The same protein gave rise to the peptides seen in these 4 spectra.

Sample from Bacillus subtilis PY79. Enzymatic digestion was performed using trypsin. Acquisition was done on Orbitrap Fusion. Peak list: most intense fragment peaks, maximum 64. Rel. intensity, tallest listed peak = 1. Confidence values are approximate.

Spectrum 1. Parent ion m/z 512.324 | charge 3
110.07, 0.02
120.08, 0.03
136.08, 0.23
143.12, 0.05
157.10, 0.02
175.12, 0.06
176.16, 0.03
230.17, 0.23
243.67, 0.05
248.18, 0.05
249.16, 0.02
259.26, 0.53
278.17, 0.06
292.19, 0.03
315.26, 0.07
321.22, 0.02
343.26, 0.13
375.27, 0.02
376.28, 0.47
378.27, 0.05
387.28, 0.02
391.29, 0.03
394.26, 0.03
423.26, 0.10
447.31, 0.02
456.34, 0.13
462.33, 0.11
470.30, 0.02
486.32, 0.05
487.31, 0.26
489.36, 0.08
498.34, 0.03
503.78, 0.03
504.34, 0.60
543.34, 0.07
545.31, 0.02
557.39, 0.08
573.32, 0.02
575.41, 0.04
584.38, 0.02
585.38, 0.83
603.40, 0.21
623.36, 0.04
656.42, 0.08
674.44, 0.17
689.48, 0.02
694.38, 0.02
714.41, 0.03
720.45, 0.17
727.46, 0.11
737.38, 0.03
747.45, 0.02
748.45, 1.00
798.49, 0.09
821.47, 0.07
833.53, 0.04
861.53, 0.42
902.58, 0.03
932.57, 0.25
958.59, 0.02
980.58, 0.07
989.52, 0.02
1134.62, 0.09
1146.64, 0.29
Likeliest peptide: [TMT6plex]-ILEYLAVQK[TMT6plex], 99%
Peak annotations: 136.08 (immonium Y) | 230.17 (whole tag) | 315.26 (a1+) | 343.26 (b1+) | 376.28 (y1+) | 456.34 (b2+) | 486.32 (y2-H2O+) | 487.31 (y2-NH3+) | 504.34 (y2+) | 557.39 (a3+) | 585.38 (b3+) | 603.40 (y3+) | 674.44 (y4+) | 720.45 (a4+) | 748.45 (b4+) | 833.53 (a5+) | 861.53 (b5+) | 932.57 (b6+)

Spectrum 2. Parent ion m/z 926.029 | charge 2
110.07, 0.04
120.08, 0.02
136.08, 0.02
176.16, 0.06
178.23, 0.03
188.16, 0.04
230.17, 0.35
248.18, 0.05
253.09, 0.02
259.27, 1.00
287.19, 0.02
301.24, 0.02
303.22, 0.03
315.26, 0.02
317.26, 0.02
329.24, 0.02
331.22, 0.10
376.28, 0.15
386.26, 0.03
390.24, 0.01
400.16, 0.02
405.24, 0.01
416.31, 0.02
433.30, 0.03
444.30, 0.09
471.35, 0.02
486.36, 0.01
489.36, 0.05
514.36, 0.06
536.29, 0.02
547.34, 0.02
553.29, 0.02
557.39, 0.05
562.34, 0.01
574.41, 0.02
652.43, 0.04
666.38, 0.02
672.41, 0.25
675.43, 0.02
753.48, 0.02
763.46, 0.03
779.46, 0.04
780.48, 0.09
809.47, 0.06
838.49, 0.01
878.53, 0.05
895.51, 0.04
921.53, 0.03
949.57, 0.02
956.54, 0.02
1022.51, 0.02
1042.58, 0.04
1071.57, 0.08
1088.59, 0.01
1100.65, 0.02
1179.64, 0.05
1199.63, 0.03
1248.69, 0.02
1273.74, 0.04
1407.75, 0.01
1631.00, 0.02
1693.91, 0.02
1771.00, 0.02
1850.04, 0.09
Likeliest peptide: [TMT6plex]-TLLDHFDQYIK[TMT6plex], 90%
Peak annotations: 110.07 (immonium H) | 120.08 (immonium F) | 136.08 (immonium Y) | 230.17 (whole tag) | 303.22 (a1+) | 331.22 (b1+) | 376.28 (y1+) | 400.16 (DHF internal) | 405.24 (b5++) | 416.31 (a2+) | 444.30 (b2+) | 471.35 (y2-H2O+) | 489.36 (y2+) | 536.29 (b7++) | 557.39 (b3+) | 652.43 (y3+) | 672.41 (b4+) | 763.46 (y4-NH3+) | 780.48 (y4+) | 809.47 (b5+) | 895.51 (y5+) | 956.54 (b6+) | 1042.58 (y6+) | 1071.57 (b7+) | 1179.64 (y7+) | 1199.63 (b8+) | 1407.75 (y9+)

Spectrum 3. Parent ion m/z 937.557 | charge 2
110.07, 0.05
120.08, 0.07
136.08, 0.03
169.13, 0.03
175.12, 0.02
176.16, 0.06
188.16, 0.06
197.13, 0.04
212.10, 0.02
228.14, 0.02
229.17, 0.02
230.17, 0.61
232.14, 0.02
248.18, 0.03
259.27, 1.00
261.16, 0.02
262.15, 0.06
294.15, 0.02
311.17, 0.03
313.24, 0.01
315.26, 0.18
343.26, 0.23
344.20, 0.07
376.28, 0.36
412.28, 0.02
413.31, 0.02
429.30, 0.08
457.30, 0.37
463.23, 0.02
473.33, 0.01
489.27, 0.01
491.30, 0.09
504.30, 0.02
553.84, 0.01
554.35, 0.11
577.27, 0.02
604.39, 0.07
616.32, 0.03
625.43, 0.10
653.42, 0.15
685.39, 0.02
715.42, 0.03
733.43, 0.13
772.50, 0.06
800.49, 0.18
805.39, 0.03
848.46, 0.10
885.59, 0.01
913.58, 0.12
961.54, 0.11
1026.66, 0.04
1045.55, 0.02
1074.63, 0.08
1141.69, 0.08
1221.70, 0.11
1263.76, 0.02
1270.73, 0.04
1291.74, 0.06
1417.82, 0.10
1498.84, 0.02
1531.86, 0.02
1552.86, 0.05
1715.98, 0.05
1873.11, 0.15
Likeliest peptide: [TMT6plex]-LNPVFLLDEIDK[TMT6plex], 99%
Peak annotations: 120.08 (immonium F) | 169.13 (PV-CO internal) | 197.13 (PV internal) | 212.10 (NP internal) | 230.17 (whole tag) | 261.16 (FL internal) | 311.17 (NPV internal) | 315.26 (a1+) | 343.26 (b1+) | 344.20 (PVF internal) | 376.28 (y1+) | 429.30 (a2+) | 457.30 (b2+) | 489.27 (FLLD internal) | 491.30 (y2+) | 554.35 (b3+) | 604.39 (y3+) | 625.43 (a4+) | 653.42 (b4+) | 685.39 (PVFLLD internal) | 715.42 (y4-H2O+) | 733.43 (y4+) | 772.50 (a5+) | 800.49 (b5+) | 848.46 (y5+) | 913.58 (b6+) | 961.54 (y6+) | 1026.66 (b7+) | 1074.63 (y7+) | 1141.69 (b8+) | 1221.70 (y8+) | 1270.73 (b9+) | 1417.82 (y10+) | 1498.84 (b11+) | 1531.86 (y11+)

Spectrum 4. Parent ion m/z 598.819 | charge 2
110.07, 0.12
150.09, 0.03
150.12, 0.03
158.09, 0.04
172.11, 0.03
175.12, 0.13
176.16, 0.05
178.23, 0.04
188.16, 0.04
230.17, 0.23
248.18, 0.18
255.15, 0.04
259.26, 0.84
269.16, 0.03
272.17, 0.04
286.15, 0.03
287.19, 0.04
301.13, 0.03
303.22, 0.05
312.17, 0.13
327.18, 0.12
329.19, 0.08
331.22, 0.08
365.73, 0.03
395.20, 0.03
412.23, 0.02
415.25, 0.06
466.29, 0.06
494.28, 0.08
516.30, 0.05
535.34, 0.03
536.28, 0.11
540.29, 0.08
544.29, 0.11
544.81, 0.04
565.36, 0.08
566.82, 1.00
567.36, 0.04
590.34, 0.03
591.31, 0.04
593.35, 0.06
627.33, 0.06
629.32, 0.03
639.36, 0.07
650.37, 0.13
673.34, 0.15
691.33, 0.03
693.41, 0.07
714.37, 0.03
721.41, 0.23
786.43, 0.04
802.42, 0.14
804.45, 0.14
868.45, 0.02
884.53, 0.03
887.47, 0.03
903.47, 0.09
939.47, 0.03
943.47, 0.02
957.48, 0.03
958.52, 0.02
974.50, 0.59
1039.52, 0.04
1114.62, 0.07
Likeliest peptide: [TMT6plex]-TYVGAM[Oxidation]PGR, 98%
Peak annotations: 158.09 (y1-NH3+) | 175.12 (y1+) | 230.17 (whole tag) | 303.22 (a1+) | 312.17 (y3-NH3+) | 329.19 (y3+) | 331.22 (b1+) | 412.23 (y4-CH4SO+) | 466.29 (a2+) | 494.28 (b2+) | 540.29 (y6-CH4SO+) | 565.36 (a3+) | 566.82 (parent-CH4SO++) | 593.35 (b3+) | 639.36 (y7-CH4SO+) | 650.37 (b4+) | 693.41 (a5+) | 721.41 (b5+) | 802.42 (y8-CH4SO+) | 804.45 (b6-CH4SO+) | 868.45 (b6+) | 958.52 (b8-CH4SO+)

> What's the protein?
Lon protease 1 (lon1, P37945).

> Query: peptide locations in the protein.
TLLDHFDQYIK (131-141), ILEYLAVQK (332-340), TYVGAMPGR (395-403), LNPVFLLDEIDK (414-425).

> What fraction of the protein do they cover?
The covered part amounts to 41 of 774 residues (5%).